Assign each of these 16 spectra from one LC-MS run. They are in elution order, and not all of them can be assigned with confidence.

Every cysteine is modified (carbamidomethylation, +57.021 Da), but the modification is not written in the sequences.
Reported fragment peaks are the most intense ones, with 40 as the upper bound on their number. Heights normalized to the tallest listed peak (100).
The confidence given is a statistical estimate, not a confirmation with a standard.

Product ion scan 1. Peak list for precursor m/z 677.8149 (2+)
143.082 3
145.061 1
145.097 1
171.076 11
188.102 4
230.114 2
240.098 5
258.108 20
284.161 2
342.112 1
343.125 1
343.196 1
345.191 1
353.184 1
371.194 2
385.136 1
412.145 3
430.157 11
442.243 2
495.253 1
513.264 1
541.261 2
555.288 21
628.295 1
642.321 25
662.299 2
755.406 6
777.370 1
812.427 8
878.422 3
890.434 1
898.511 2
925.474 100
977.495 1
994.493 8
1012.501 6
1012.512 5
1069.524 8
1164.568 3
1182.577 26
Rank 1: GDP(ox)GSP(ox)GISP(ox)P(ox)GPR - possible; alternatively GDP(ox)GSP(ox)GISP(ox)PGP(ox)R - unlikely; alternatively GDP(ox)GSP(ox)GISPP(ox)GP(ox)R - unlikely
Neutral mass: 1353.615 Da
Ions assigned (best match): y4 442.243 | y5 555.288 | y6 642.321 | y7 755.406 | y8 812.427 | y9 925.474 | y10 1012.501 | y11 1069.524 | y12 1182.577 | b4 343.125 | b5 430.157 | y10-18 994.493 | y12-18 1164.568 | b5-18 412.145 | a2 145.061 | a3 258.108 | internal P(ox)G-28 143.082 | internal P(ox)G 171.076 | internal P(ox)GI 284.161 | internal SP(ox)GI 371.194 | internal P(ox)GSP(ox)GI 541.261

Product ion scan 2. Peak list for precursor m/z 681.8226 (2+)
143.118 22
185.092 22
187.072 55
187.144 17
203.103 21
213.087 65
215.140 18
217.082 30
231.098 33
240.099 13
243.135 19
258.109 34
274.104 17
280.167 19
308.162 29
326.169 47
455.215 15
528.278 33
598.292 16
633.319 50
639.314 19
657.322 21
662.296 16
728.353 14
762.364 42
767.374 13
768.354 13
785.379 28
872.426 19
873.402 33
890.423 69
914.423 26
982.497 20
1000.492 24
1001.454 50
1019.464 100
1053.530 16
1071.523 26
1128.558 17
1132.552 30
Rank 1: ETIEQEK(me)QAGES - probable
Calculated mass: 1361.6311 Da
Neutral mass: 1361.631 Da
Ions assigned: y6 633.319 | y7 762.364 | y8 890.423 | y9 1019.464 | y10 1132.552 | b2 231.098 | b7 872.426 | b8 1000.492 | b9 1071.523 | b10 1128.558 | y2-18 217.082 | y3-18 274.104 | y6-18(2+) 308.162 | y8-17 873.402 | y9-18 1001.454 | b2-18 213.087 | b3-18 326.169 | b4-18 455.215 | b8-18 982.497 | b9-18 1053.530 | a2 203.103 | internal GE 187.072 | internal TI-28 187.144 | internal TI 215.140 | internal EQ-18 240.099 | internal IE 243.135 | internal EQ 258.109 | internal QEK(me)Q 528.278

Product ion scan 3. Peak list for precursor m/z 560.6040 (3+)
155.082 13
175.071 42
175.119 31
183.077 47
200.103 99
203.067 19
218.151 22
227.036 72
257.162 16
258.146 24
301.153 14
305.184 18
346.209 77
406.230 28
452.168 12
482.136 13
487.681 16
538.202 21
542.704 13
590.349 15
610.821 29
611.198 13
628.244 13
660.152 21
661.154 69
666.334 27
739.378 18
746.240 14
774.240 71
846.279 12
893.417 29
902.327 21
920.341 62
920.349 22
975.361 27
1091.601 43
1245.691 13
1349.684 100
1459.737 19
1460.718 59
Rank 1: DSQEEEK(me)TEALTSAK - possible; alternatively DSQEEE(me)KTEALTSAK - unlikely; alternatively DSQEEEKTE(me)ALTSAK - unlikely; alternatively DSQEE(me)EKTEALTSAK - unlikely
Neutral mass: 1678.790 Da
Ions assigned (best match): y2 218.151 | y3 305.184 | y4 406.230 | y6 590.349 | y10 1091.601 | y11(2+) 610.821 | y12 1349.684 | y13(2+) 739.378 | b2 203.067 | y12-18(2+) 666.334 | y13-18 1459.737 | y13-17 1460.718 | a2 175.071

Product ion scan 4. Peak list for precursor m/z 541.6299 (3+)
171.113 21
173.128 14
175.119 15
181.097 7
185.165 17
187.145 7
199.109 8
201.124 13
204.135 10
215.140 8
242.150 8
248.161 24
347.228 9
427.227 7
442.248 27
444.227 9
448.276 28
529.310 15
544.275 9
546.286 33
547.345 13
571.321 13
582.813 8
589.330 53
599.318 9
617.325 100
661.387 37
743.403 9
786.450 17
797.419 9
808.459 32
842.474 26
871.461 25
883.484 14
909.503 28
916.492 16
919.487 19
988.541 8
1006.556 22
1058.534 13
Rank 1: TK(me)STGGAPTFNVTVTK - likely
Neutral mass: 1621.868 Da
Ions assigned: y2 248.161 | y3 347.228 | y4 448.276 | y5 547.345 | y6 661.387 | y7 808.459 | y8 909.503 | y9 1006.556 | b6 546.286 | b7 617.325 | y9-18 988.541 | b7-18 599.318 | b9-18 797.419 | b11-18 1058.534 | a7 589.330 | internal PT-28 171.113 | internal VT-28 173.128 | internal PT-18 181.097 | internal PT 199.109 | internal VT 201.124

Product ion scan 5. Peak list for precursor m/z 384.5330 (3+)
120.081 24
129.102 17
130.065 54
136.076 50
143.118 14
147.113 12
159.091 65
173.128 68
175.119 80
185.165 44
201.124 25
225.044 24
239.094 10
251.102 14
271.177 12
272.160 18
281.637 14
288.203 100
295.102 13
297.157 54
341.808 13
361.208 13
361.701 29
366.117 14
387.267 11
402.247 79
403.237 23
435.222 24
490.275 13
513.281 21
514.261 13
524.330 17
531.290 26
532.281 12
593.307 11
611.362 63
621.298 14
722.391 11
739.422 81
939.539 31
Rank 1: K(me)EYWENLR - likely; alternatively KE(me)YWENLR - unlikely
Neutral mass: 1150.577 Da
Ions assigned (best match): y1 175.119 | y2 288.203 | y3 402.247 | y4 531.290 | b2 272.160 | b3 435.222 | b4 621.298 | y2-17 271.177 | y4-18 513.281 | y4-17 514.261 | a4 593.307 | immonium Y 136.076 | immonium W 159.091

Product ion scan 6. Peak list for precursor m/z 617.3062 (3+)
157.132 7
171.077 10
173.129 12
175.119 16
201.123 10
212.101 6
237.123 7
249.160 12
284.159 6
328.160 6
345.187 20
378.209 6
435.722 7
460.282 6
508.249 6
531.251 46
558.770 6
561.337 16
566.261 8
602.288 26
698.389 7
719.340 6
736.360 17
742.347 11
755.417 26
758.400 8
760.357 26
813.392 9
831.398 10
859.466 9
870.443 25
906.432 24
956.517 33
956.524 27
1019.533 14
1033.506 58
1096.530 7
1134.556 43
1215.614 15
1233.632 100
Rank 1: GP(ox)P(ox)GPQGLP(ox)GLAGTAGEP(ox)GR - possible; alternatively GPP(ox)GP(ox)QGLP(ox)GLAGTAGEP(ox)GR - unlikely
Neutral mass: 1848.897 Da
Ions assigned (best match): y1 175.119 | y3 345.187 | y5 531.251 | y6 602.288 | y8 760.357 | y9 831.398 | b2 171.077 | b6 566.261 | b8 736.360 | b10 906.432 | b11 1019.533 | y3-17 328.160 | y8-18 742.347 | y9-18 813.392 | y12-18 1096.530 | b8-17 719.340 | internal GLP(ox) 284.159

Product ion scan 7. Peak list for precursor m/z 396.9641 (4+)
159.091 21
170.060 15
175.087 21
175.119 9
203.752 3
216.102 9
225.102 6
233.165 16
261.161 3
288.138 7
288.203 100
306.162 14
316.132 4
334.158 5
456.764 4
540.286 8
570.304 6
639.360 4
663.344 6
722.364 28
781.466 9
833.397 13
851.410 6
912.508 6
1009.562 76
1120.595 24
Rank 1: LFWEPMK(me)VHDIR - probable
Calculated mass: 1583.8283 Da
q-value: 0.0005
Neutral mass: 1583.827 Da
Ions assigned: y1 175.119 | y2 288.203 | y4 540.286 | y5 639.360 | y6 781.466 | y7 912.508 | y7(2+) 456.764 | y8 1009.562 | b2 261.161 | y9-18 1120.595 | a2 233.165 | internal WE 316.132 | internal PMK(me)VHD 722.364 | immonium W 159.091

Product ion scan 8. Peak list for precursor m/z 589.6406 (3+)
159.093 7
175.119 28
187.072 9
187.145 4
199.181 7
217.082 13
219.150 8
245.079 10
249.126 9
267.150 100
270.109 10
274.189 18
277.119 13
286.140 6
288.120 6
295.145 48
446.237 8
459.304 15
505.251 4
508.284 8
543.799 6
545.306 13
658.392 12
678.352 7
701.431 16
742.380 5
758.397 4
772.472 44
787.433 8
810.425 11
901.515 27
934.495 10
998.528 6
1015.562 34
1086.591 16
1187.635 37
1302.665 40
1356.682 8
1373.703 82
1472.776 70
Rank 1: FFVADTANEALEAAK(me)R - probable
Calculated mass: 1765.8999 Da
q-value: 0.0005
Neutral mass: 1765.900 Da
Ions assigned: y1 175.119 | y4 459.304 | y6 701.431 | y7 772.472 | y8 901.515 | y9 1015.562 | y9(2+) 508.284 | y10 1086.591 | y10(2+) 543.799 | y11 1187.635 | y12 1302.665 | y13 1373.703 | y14 1472.776 | y15(2+) 810.425 | b2 295.145 | y9-17 998.528 | y13-17 1356.682 | y13-18(2+) 678.352 | a2 267.150 | internal AD 187.072 | internal DT 217.082 | internal ADT-18 270.109 | internal VAD 286.140 | internal ADT 288.120

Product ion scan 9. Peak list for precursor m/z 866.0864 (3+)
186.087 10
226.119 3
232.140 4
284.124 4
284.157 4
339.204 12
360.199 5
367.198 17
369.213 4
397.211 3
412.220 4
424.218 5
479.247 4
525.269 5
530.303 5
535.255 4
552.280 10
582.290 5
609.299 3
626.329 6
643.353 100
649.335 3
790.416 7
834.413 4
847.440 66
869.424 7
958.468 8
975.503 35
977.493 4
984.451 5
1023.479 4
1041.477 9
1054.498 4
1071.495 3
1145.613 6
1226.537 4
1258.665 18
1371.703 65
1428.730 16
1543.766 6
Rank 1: GQP(ox)GPVGPQGYNGP(ox)P(ox)GLQGFP(ox)GLQGR - likely
Neutral mass: 2595.237 Da
Ions assigned: y2 232.140 | y3 360.199 | y5 530.303 | y6 643.353 | y7 790.416 | y8 847.440 | y8(2+) 424.218 | y9 975.503 | y11 1145.613 | y12 1258.665 | y13 1371.703 | y14 1428.730 | b2 186.087 | b6 552.280 | b7 609.299 | b9 834.413 | b11 1054.498 | y6-17 626.329 | y9-17 958.468 | b6-17 535.255 | internal PQ 226.119 | internal GP(ox)P(ox) 284.124 | internal P(ox)GPV 367.198 | internal P(ox)P(ox)GL 397.211 | internal P(ox)GLQ 412.220 | internal P(ox)P(ox)GLQ 525.269 | internal P(ox)P(ox)GLQG 582.290

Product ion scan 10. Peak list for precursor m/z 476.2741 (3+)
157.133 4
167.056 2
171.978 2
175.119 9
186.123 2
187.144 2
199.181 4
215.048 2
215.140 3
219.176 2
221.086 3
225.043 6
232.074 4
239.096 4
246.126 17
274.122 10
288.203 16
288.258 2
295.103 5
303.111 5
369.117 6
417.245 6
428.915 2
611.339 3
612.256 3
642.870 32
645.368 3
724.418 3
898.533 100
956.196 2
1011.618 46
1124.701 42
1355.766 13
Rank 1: AACLLPK(me2)LDELR - probable
Calculated mass: 1425.8014 Da
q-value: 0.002
Neutral mass: 1425.800 Da
Ions assigned: y1 175.119 | y2 288.203 | y3 417.245 | y7 898.533 | y8 1011.618 | y9 1124.701 | y10(2+) 642.870 | y10(3+) 428.915 | y11 1355.766 | b3 303.111 | internal AC 232.074 | internal CL-28 246.126 | internal CL 274.122 | internal PK(me2)LDE 611.339 | internal PK(me2)LDEL 724.418

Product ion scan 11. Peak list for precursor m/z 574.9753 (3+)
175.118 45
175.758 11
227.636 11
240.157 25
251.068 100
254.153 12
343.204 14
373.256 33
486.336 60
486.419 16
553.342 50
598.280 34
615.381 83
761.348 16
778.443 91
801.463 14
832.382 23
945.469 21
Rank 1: EK(me)YYYALYELVVR - likely; alternatively E(me)KYYYALYELVVR - unlikely
Neutral mass: 1721.904 Da
Ions assigned (best match): y1 175.118 | y3 373.256 | y4 486.336 | y5 615.381 | y6 778.443 | b4 598.280 | b5 761.348 | b6 832.382 | b7 945.469

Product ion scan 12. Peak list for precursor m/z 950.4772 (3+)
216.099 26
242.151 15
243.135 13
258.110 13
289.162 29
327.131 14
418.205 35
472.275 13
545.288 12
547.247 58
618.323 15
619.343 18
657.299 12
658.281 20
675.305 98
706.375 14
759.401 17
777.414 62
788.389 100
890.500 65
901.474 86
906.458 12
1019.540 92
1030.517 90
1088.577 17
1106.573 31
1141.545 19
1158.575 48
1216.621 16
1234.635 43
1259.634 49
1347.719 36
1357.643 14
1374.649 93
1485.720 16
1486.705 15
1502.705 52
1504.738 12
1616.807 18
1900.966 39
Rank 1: LTK(me)DFSALESQLQDTQELLQEENR - likely; alternatively LTKD(me)FSALESQLQDTQELLQEENR - unlikely
Neutral mass: 2848.410 Da
Ions assigned (best match): y2 289.162 | y3 418.205 | y4 547.247 | y5 675.305 | y6 788.389 | y7 901.474 | y8 1030.517 | y9 1158.575 | y10 1259.634 | y11 1374.649 | y12 1502.705 | b4 472.275 | b5 619.343 | b6 706.375 | b7 777.414 | b8 890.500 | b9 1019.540 | b10 1106.573 | b11 1234.635 | b12 1347.719 | b21(2+) 1216.621 | y5-18 657.299 | y5-17 658.281 | y9-17 1141.545 | b7-18 759.401 | internal SQ 216.099 | internal QL 242.151 | internal LE 243.135 | internal QE 258.110

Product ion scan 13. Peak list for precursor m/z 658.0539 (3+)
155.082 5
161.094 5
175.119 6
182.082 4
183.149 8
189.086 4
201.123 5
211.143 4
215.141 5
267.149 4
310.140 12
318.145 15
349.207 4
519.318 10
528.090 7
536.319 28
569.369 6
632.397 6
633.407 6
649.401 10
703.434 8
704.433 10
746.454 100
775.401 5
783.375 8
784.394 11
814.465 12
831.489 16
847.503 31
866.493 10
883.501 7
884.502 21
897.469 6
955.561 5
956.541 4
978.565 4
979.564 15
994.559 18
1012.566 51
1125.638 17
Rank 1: E(me)AVLK(me)LSDAGITPLFLTR - likely; alternatively EAVLK(me)LSD(me)AGITPLFLTR - unlikely
Neutral mass: 1971.140 Da
Ions assigned (best match): y1 175.119 | y4 536.319 | y5 649.401 | y6 746.454 | y7 847.503 | b5 569.369 | b8 884.502 | b10 1012.566 | b11 1125.638 | b8-18 866.493 | b10-18 994.559 | internal PL-28 183.149 | internal LS 201.123 | internal PL 211.143 | internal IT 215.141

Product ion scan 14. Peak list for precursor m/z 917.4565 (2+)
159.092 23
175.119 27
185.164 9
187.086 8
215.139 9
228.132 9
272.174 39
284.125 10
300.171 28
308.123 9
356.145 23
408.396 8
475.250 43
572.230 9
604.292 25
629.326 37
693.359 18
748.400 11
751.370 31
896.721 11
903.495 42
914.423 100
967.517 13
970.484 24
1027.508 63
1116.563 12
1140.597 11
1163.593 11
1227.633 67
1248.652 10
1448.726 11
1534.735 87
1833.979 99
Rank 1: LWSGYSLLYFEGQE(me)K - possible; alternatively LWSGYSLLYFEGQEK(me) - unlikely
Neutral mass: 1832.898 Da
Ions assigned (best match): y4 475.250 | y5 604.292 | y6 751.370 | y7 914.423 | y8 1027.508 | y9 1140.597 | y10 1227.633 | y13 1534.735 | b2 300.171 | a2 272.174 | internal SGY 308.123 | immonium W 159.092

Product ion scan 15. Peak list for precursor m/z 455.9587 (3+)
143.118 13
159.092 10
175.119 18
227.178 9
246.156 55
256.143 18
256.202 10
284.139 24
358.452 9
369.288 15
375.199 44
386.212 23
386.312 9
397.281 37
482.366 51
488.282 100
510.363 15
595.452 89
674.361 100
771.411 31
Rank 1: LK(me)LLLPWLEAR - probable
Calculated mass: 1364.8544 Da
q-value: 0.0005
Neutral mass: 1364.854 Da
Ions assigned: y1 175.119 | y2 246.156 | y3 375.199 | y4 488.282 | y5 674.361 | y6 771.411 | y6(2+) 386.212 | b2 256.202 | b3 369.288 | b4 482.366 | b5 595.452 | internal PW-28 256.143 | internal PW 284.139 | immonium W 159.092

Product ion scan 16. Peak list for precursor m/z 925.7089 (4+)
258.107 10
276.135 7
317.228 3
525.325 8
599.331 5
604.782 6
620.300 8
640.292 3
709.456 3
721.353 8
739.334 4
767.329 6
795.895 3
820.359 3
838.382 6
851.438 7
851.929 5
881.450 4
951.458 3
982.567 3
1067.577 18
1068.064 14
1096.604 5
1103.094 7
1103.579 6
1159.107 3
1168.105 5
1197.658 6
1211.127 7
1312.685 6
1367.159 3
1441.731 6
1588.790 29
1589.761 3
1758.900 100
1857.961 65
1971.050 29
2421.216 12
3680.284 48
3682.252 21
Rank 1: FQSSAVM(ox)ALQEASEAYLVGLFEDTNLCAIHAK(me)R - probable
Calculated mass: 3698.8073 Da
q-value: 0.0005
Neutral mass: 3698.806 Da
Ions assigned: y2 317.228 | y4 525.325 | y6 709.456 | y8 982.567 | y9 1096.604 | y10 1197.658 | y10(2+) 599.331 | y11 1312.685 | y12 1441.731 | y12(2+) 721.353 | y13 1588.790 | y14(2+) 851.438 | y15 1758.900 | y16 1857.961 | y17 1971.050 | y18(2+) 1067.577 | y19(2+) 1103.094 | y21 2421.216 | y21(2+) 1211.127 | b2 276.135 | b6 620.300 | b7 767.329 | b8 838.382 | b9 951.458 | y20-17(2+) 1159.107 | b8-18 820.359 | internal QE 258.107

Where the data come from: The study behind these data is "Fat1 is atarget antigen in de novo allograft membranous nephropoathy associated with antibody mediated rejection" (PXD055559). Taxonomy: Homo sapiens. Sample details: material: kidney allograft glomeruli (laser-microdissected, FFPE). Enzymatic digestion was performed using trypsin. The experiment used Q Exactive as its mass spectrometer.